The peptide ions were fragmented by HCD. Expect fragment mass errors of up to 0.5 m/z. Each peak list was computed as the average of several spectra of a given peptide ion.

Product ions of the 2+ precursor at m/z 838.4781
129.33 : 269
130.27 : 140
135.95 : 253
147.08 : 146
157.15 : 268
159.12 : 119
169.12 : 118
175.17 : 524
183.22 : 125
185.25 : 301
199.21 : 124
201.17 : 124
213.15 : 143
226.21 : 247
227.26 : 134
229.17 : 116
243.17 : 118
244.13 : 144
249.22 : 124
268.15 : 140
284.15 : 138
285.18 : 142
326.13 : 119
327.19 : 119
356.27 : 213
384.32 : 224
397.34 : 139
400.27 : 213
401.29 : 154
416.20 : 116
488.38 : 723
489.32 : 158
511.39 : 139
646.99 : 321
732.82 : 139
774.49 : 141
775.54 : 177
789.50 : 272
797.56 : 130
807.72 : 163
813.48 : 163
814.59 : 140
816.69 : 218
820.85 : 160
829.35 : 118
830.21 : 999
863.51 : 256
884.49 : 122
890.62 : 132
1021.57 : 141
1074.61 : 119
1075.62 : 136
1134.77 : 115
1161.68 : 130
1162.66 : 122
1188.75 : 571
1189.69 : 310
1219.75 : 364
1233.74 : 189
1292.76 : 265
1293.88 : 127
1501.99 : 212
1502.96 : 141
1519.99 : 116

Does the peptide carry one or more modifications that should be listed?
The answer is no.

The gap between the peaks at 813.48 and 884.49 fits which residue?
Subtraction gives 71.01, which matches the residue mass of alanine (A) (71.04).

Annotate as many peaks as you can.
[(157.15, "y1-H2O"), (175.17, "y1"), (268.15, "b2-NH3"), (285.18, "b2"), (356.27, "a3"), (384.32, "b3"), (400.27, "y3-NH3"), (488.38, "y4"), (489.32, "y4 13C"), (646.99, "y12++"), (774.49, "b7-H2O"), (775.54, "b7-NH3"), (813.48, "y7"), (863.51, "b8"), (884.49, "y8"), (1188.75, "b11"), (1189.69, "b11 13C"), (1292.76, "y12"), (1293.88, "y12 13C"), (1501.99, "b14"), (1502.96, "b14 13C"), (1519.99, "y14")]

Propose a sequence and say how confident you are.
1. RQVPPTLAPIDALER 99%